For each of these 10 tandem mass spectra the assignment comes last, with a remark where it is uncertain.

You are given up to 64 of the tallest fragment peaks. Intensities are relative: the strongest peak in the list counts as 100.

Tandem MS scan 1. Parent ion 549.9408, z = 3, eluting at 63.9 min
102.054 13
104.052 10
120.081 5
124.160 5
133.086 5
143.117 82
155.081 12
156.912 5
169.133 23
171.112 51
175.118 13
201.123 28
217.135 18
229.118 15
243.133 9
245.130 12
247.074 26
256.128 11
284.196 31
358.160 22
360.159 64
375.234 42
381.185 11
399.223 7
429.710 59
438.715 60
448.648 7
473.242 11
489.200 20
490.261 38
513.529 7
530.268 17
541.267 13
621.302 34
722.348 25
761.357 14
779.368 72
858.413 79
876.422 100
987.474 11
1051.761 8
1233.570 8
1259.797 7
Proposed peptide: AVLMDLEPGTMDSLR
Posterior probability: 50%
Other contenders: AVLMDLEPGTMDSIR [50%]
Mass alone cannot separate the I and L versions.
Ions assigned for the first candidate:
102.054 13 imm(E)
104.052 10 imm(M)
120.081 5 ?
124.160 5 ?
133.086 5 ?
143.117 82 a(2)
155.081 12 int PG
156.912 5 ?
169.133 23 ?
171.112 51 b(2)
175.118 13 y(1)
201.123 28 int SL
217.135 18 int LM-CO
229.118 15 int DL
243.133 9 int LE
245.130 12 int LM
247.074 26 int MD
256.128 11 int PGT
284.196 31 b(3)
358.160 22 int DLE
360.159 64 int LMD
375.234 42 y(3)
381.185 11 y(7)-H2O(2+)
399.223 7 ?
429.710 59 y(8)-H2O(2+)
438.715 60 y(8)(2+)
448.648 7 ?
473.242 11 int LMDL
489.200 20 int MDLE
490.261 38 y(4)
513.529 7 ?
530.268 17 b(5)
541.267 13 ?
621.302 34 y(5)
722.348 25 y(6)
761.357 14 y(7)-H2O
779.368 72 y(7)
858.413 79 y(8)-H2O
876.422 100 y(8)
987.474 11 ?
1051.761 8 ?
1233.570 8 y(11)
1259.797 7 ?

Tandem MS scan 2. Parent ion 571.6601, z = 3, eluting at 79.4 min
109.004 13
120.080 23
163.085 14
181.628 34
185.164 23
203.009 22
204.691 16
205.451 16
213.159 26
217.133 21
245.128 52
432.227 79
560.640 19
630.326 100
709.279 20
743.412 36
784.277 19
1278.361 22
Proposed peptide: LVEITGIPFLPTPMGK
Posterior probability: 90%
Ions assigned:
109.004 13 ?
120.080 23 imm(F)
163.085 14 ?
181.628 34 ?
185.164 23 a(2)
203.009 22 ?
204.691 16 ?
205.451 16 ?
213.159 26 b(2)
217.133 21 int PF-CO
245.128 52 int PF
432.227 79 y(4)
560.640 19 ?
630.326 100 y(6)
709.279 20 ?
743.412 36 y(7)
784.277 19 ?
1278.361 22 ?

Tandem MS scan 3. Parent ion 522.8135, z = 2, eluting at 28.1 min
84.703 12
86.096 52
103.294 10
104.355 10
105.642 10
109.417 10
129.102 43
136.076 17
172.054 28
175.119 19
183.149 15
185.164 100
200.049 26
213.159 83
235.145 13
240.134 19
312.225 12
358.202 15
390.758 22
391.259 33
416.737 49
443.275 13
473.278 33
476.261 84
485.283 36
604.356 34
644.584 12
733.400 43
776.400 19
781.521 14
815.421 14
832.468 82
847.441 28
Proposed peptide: VIVEKPFGR
Posterior probability: 99%
Ions assigned:
84.703 12 ?
86.096 52 imm(L/I)
103.294 10 ?
104.355 10 ?
105.642 10 ?
109.417 10 ?
129.102 43 ?
136.076 17 ?
172.054 28 ?
175.119 19 y(1)
183.149 15 ?
185.164 100 a(2)
200.049 26 ?
213.159 83 b(2)
235.145 13 ?
240.134 19 ?
312.225 12 b(3)
358.202 15 y(6)-H2O(2+)
390.758 22 ?
391.259 33 ?
416.737 49 y(7)(2+)
443.275 13 ?
473.278 33 y(8)(2+)
476.261 84 y(4)
485.283 36 ?
604.356 34 y(5)
644.584 12 ?
733.400 43 y(6)
776.400 19 ?
781.521 14 ?
815.421 14 ?
832.468 82 y(7)
847.441 28 ?

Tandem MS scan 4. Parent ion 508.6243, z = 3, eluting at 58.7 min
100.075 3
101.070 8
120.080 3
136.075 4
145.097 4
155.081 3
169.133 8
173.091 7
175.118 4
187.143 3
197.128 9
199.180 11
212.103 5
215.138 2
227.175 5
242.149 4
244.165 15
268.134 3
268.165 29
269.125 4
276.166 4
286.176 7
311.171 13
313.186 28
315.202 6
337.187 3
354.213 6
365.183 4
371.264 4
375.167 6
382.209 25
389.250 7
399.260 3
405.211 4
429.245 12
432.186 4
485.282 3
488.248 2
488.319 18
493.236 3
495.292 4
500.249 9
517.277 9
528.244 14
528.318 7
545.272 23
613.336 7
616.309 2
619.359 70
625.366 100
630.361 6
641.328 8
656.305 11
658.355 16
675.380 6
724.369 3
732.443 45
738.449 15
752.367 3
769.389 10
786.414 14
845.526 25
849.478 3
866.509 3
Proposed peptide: LGPNYLQLPVNAPK
Posterior probability: 99%
Ions assigned:
100.075 3 ?
101.070 8 imm(Q)
120.080 3 ?
136.075 4 imm(Y)
145.097 4 ?
155.081 3 int GP
169.133 8 int PV-CO
173.091 7 ?
175.118 4 ?
187.143 3 ?
197.128 9 int PV
199.180 11 ?
212.103 5 int PN
215.138 2 ?
227.175 5 ?
242.149 4 int LQ
244.165 15 y(2)
268.134 3 ?
268.165 29 b(3)
269.125 4 int GPN
276.166 4 ?
286.176 7 ?
311.171 13 int PVN
313.186 28 y(6)(2+)
315.202 6 y(3)
337.187 3 ?
354.213 6 a(4)
365.183 4 b(4)-NH3
371.264 4 ?
375.167 6 int PNY
382.209 25 b(4)
389.250 7 ?
399.260 3 ?
405.211 4 int YLQ
429.245 12 y(4)
432.186 4 int GPNY
485.282 3 ?
488.248 2 int PNYL
488.319 18 ?
493.236 3 ?
495.292 4 ?
500.249 9 ?
517.277 9 a(5)
528.244 14 b(5)-NH3
528.318 7 y(5)
545.272 23 b(5)
613.336 7 ?
616.309 2 int PNYLQ
619.359 70 ?
625.366 100 y(6)
630.361 6 a(6)
641.328 8 b(6)-NH3
656.305 11 ?
658.355 16 b(6)
675.380 6 ?
724.369 3 ?
732.443 45 ?
738.449 15 y(7)
752.367 3 ?
769.389 10 b(7)-NH3
786.414 14 b(7)
845.526 25 ?
849.478 3 y(8)-NH3
866.509 3 y(8)
Probably mixed in: ATLIMVLTR/2 at m/z 509.31, with b(2) 173.091, y(1) 175.118, y(2) 276.166, b(3) 286.176, y(3) 389.250, b(4) 399.260, y(4) 488.319, y(5) 619.359, y(6) 732.443, y(7) 845.526

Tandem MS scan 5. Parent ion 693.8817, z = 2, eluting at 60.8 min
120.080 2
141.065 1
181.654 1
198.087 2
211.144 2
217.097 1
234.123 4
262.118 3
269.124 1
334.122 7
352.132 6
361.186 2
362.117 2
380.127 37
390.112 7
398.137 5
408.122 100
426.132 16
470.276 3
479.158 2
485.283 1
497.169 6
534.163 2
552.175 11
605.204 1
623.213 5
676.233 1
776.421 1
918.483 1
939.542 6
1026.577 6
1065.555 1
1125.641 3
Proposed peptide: NFVSPPNMIVIR
Posterior probability: 90%
Ions assigned:
120.080 2 imm(F)
141.065 1 ?
181.654 1 ?
198.087 2 ?
211.144 2 ?
217.097 1 ?
234.123 4 a(2)
262.118 3 b(2)
269.124 1 ?
334.122 7 ?
352.132 6 ?
361.186 2 b(3)
362.117 2 ?
380.127 37 ?
390.112 7 ?
398.137 5 ?
408.122 100 ?
426.132 16 ?
470.276 3 y(8)(2+)
479.158 2 ?
485.283 1 ?
497.169 6 ?
534.163 2 ?
552.175 11 ?
605.204 1 ?
623.213 5 ?
676.233 1 ?
776.421 1 ?
918.483 1 ?
939.542 6 y(8)
1026.577 6 y(9)
1065.555 1 ?
1125.641 3 y(10)

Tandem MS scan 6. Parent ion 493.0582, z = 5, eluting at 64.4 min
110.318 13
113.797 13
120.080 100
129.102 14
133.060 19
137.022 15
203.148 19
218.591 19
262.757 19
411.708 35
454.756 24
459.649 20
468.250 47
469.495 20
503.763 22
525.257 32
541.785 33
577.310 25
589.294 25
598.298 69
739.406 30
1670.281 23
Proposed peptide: KVDGHDLGLFAIFDGHLGHDVAK
Posterior probability: 90%
Ions assigned:
110.318 13 ?
113.797 13 ?
120.080 100 imm(F)
129.102 14 y(1)-H2O
133.060 19 ?
137.022 15 ?
203.148 19 ?
218.591 19 ?
262.757 19 ?
411.708 35 b(8)(2+)
454.756 24 ?
459.649 20 ?
468.250 47 b(9)(2+)
469.495 20 ?
503.763 22 ?
525.257 32 ?
541.785 33 b(10)(2+)
577.310 25 b(11)(2+)
589.294 25 y(11)-H2O(2+)
598.298 69 y(11)(2+)
739.406 30 y(7)
1670.281 23 ?

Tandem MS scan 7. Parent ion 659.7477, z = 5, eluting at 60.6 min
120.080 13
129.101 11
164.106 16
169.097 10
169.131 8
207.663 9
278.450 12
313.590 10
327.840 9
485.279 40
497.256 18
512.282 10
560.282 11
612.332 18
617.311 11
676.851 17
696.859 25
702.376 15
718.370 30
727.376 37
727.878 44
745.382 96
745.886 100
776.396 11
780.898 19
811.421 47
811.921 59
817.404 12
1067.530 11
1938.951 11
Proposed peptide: KLAGDQNLHFVETPALAPPEVHIDIADQQK
Posterior probability: 90%
Ions assigned:
120.080 13 imm(F)
129.101 11 y(1)-H2O
164.106 16 ?
169.097 10 int PA
169.131 8 ?
207.663 9 ?
278.450 12 ?
313.590 10 ?
327.840 9 ?
485.279 40 b(5)
497.256 18 y(13)(3+)
512.282 10 ?
560.282 11 int PPEVH
612.332 18 b(11)(2+)
617.311 11 ?
676.851 17 b(12)(2+)
696.859 25 y(12)(2+)
702.376 15 y(6)
718.370 30 b(13)-H2O(2+)
727.376 37 b(7)
727.878 44 ?
745.382 96 y(13)(2+)
745.886 100 y(13)(2+) M+1
776.396 11 ?
780.898 19 y(14)(2+)
811.421 47 b(15)(2+)
811.921 59 b(15)(2+) M+1
817.404 12 y(7)
1067.530 11 y(9)
1938.951 11 ?

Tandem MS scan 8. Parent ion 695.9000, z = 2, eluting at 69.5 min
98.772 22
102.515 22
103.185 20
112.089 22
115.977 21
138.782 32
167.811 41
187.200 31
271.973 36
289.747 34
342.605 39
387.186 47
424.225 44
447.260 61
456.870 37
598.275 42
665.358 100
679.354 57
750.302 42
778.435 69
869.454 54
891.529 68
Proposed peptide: LSDAILLGAIGGYK
Posterior probability: 90%
Ions assigned:
98.772 22 ?
102.515 22 ?
103.185 20 ?
112.089 22 ?
115.977 21 ?
138.782 32 ?
167.811 41 ?
187.200 31 ?
271.973 36 ?
289.747 34 ?
342.605 39 ?
387.186 47 b(4)
424.225 44 y(4)
447.260 61 ?
456.870 37 ?
598.275 42 ?
665.358 100 y(7)
679.354 57 ?
750.302 42 ?
778.435 69 y(8)
869.454 54 ?
891.529 68 y(9)

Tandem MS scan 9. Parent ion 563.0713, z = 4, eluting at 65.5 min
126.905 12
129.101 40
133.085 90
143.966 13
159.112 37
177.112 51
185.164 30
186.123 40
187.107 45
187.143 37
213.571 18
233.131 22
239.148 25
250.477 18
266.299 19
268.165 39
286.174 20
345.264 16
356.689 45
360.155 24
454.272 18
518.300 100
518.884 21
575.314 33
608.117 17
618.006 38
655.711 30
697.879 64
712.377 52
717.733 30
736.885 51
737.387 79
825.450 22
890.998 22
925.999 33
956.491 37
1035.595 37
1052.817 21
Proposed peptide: VSVIATVGKPFDPLLHEAISR
Posterior probability: 90%
Ions assigned:
126.905 12 ?
129.101 40 ?
133.085 90 ?
143.966 13 ?
159.112 37 a(2)
177.112 51 ?
185.164 30 ?
186.123 40 ?
187.107 45 b(2)
187.143 37 ?
213.571 18 ?
233.131 22 ?
239.148 25 ?
250.477 18 ?
266.299 19 ?
268.165 39 b(3)-H2O
286.174 20 b(3)
345.264 16 ?
356.689 45 y(6)(2+)
360.155 24 int PFD
454.272 18 ?
518.300 100 y(9)(2+)
518.884 21 ?
575.314 33 y(5)
608.117 17 ?
618.006 38 ?
655.711 30 ?
697.879 64 y(12)(2+)
712.377 52 y(6)
717.733 30 ?
736.885 51 ?
737.387 79 ?
825.450 22 y(7)
890.998 22 ?
925.999 33 y(17)(2+)
956.491 37 ?
1035.595 37 y(9)
1052.817 21 ?

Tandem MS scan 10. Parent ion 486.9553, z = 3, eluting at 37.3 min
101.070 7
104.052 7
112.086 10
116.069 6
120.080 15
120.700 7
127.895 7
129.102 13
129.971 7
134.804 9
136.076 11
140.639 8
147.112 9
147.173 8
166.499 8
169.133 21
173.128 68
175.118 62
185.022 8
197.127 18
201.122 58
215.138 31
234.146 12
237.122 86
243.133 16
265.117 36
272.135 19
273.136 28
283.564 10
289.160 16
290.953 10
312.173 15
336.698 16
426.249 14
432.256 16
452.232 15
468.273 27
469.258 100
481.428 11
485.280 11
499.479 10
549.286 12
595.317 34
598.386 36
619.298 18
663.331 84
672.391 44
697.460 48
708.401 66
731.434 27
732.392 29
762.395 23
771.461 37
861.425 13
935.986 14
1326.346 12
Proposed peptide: KVVTIGVVGGSDLSK
Posterior probability: 90%
Ions assigned:
101.070 7 ?
104.052 7 ?
112.086 10 ?
116.069 6 ?
120.080 15 ?
120.700 7 ?
127.895 7 ?
129.102 13 y(1)-H2O
129.971 7 ?
134.804 9 ?
136.076 11 ?
140.639 8 ?
147.112 9 y(1)
147.173 8 ?
166.499 8 ?
169.133 21 ?
173.128 68 ?
175.118 62 ?
185.022 8 ?
197.127 18 ?
201.122 58 ?
215.138 31 ?
234.146 12 y(2)
237.122 86 ?
243.133 16 ?
265.117 36 ?
272.135 19 ?
273.136 28 ?
283.564 10 ?
289.160 16 ?
290.953 10 ?
312.173 15 ?
336.698 16 ?
426.249 14 ?
432.256 16 ?
452.232 15 ?
468.273 27 ?
469.258 100 ?
481.428 11 ?
485.280 11 ?
499.479 10 ?
549.286 12 y(5)
595.317 34 ?
598.386 36 b(6)
619.298 18 ?
663.331 84 y(7)
672.391 44 ?
697.460 48 b(7)
708.401 66 ?
731.434 27 ?
732.392 29 ?
762.395 23 y(8)
771.461 37 ?
861.425 13 ?
935.986 14 ?
1326.346 12 ?

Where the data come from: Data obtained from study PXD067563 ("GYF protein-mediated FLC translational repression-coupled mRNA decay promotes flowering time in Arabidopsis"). Organism(s): Arabidopsis thaliana. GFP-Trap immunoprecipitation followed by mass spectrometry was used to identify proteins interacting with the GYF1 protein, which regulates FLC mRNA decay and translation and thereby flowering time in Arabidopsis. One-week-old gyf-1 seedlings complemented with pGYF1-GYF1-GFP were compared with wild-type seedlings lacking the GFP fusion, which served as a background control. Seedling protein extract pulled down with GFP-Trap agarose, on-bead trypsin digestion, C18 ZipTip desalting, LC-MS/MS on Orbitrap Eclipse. Proteins were proteolysed with trypsin. Acquired on Orbitrap Eclipse with HCD.